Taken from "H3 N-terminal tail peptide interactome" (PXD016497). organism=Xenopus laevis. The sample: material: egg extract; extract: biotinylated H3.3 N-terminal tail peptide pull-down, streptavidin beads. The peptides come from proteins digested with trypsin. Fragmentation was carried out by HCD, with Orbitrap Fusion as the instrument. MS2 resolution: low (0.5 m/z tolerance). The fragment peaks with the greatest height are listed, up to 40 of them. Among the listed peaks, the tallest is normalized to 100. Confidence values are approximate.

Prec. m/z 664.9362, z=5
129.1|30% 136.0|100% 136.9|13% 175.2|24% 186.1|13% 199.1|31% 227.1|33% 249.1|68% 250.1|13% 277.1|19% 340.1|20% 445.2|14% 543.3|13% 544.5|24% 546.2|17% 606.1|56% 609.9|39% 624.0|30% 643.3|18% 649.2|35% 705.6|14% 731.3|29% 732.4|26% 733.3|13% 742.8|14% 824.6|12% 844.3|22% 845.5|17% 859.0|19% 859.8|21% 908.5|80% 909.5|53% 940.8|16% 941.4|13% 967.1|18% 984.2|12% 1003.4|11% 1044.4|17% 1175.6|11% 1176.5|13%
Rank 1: YLPELMAEKDSLDPSFTHAMSLLGKEIER (confidence 90%)
PTMs: none
Error: -0.7 ppm
Intensity explained: 51%
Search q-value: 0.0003
Measured neutral mass: 3319.645 Da
Order taken from the database: Y1-L2, P3-M6, A7-D13, S15-F16, T17-H18, S21-L22, G24-K25, E26-E28
Marked peaks: immonium Y at 136.0, y16²⁺ at 908.5, a2 at 249.1, y16³⁺ at 606.1, y11²⁺ at 624.0, y6 at 731.3, y1 at 175.2, y7 at 844.3, y15²⁺ at 859.8, b2 at 277.1, y23³⁺ at 859.0, y9 at 1044.4, y4 at 546.2, y13²⁺ at 742.8, y10 at 1175.6